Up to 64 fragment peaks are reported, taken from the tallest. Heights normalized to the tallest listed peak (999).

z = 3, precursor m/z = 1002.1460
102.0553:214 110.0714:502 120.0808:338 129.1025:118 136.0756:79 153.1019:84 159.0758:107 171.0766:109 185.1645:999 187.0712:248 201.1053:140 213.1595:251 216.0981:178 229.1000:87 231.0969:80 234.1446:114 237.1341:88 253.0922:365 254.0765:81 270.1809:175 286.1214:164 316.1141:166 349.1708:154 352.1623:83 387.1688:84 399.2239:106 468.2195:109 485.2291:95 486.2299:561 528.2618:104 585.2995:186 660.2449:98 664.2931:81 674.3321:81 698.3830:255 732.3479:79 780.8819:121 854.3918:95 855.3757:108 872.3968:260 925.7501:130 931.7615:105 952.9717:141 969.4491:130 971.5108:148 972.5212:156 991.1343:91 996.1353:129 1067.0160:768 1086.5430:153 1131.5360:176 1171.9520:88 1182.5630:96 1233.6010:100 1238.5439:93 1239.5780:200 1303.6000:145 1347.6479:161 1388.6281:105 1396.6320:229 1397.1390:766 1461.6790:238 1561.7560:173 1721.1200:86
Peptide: VIGEENTEPMGTSVVNNFDSSVLVHDSK
Match probability: 99%
Runners-up: none
Modified residues: none; Molecular formula: C127H202N34O48S; Monoisotopic mass: 3003.4131 Da; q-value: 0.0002; From protein: 3'(2'),5'-bisphosphate nucleotidase 1 (bma-bpnt-1, A0A0J9XXN9); Location: 87-114; Protein's organism: Brugia malayi; Observed mass: 3003.416 Da; Order not shown by the fragments: V1-I2, N6-T7, G11-V14, S20-V22, S27-K28
Labelled peaks:
ion	m/z
E immonium	102.0553
H immonium	110.0714
F immonium	120.0808
y1-H2O	129.1025
int. GT	159.0758
a2	185.1645
int. GE	187.0712
int. PM-CO	201.1053
b2	213.1595
int. NT	216.0981
int. PM	229.1000
int. TE	231.0969
y2	234.1446
int. VH	237.1341
int. HD	253.0922
b3	270.1809
int. PMG	286.1214
int. GEE	316.1141
y3	349.1708
int. VHD	352.1623
int. PMGT	387.1688
b4	399.2239
y4-H2O	468.2195
y4	486.2299
b5	528.2618
y5	585.2995
y12 2+	674.3321
y6	698.3830
y14 2+	780.8819
b8-H2O	854.3918
b8-NH3	855.3757
b8	872.3968
y18 2+	952.9717
b9	969.4491
y9	971.5108
y9 M+1	972.5212
p-H2O 3+	996.1353
y20 2+	1067.0160
y10	1086.5430
y21 2+	1131.5360
y11	1233.6010
y24 2+	1303.6000
y12	1347.6479
y26 2+	1396.6320
y13	1461.6790

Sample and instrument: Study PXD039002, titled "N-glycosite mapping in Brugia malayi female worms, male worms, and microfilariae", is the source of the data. Sample organism: Brugia malayi. Sample details: material: whole worms; time: adult male; treatment: PNGase F deglycosylation in 18O water; extract: total tryptic peptides (no enrichment). Protease: trypsin. The instrument in this experiment was Q Exactive.